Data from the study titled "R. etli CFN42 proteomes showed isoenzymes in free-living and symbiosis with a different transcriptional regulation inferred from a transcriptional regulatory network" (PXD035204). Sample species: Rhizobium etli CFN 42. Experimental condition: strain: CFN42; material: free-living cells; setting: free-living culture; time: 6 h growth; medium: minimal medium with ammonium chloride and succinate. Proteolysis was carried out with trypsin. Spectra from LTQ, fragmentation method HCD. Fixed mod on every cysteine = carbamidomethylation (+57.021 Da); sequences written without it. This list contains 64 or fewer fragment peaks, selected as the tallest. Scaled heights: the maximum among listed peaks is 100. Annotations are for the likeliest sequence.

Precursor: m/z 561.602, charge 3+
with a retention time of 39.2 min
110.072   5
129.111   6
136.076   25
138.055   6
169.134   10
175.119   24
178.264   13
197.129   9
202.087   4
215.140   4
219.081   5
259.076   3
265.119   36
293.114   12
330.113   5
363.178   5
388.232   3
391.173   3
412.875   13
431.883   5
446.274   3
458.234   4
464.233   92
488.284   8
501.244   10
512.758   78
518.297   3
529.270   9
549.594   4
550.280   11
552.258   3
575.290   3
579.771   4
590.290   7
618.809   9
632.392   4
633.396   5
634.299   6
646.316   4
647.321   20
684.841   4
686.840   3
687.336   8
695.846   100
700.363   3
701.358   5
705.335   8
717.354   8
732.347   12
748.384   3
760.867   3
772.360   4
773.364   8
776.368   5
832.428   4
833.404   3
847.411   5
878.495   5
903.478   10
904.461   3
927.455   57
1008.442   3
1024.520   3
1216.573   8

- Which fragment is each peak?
  175.119	y1
488.284	y4
700.363	y6
550.280	y9^2
618.809	y10^2
647.321	y11^2
431.883	y11^3
695.846	y12^2
464.233	y12^3
293.114	b2
686.840	y12-18^2
687.336	y12-17^2
265.119	a2
110.072	H immonium
136.076	Y immonium

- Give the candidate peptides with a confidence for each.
    YEPGHNERPDVVDR	near certain, 99%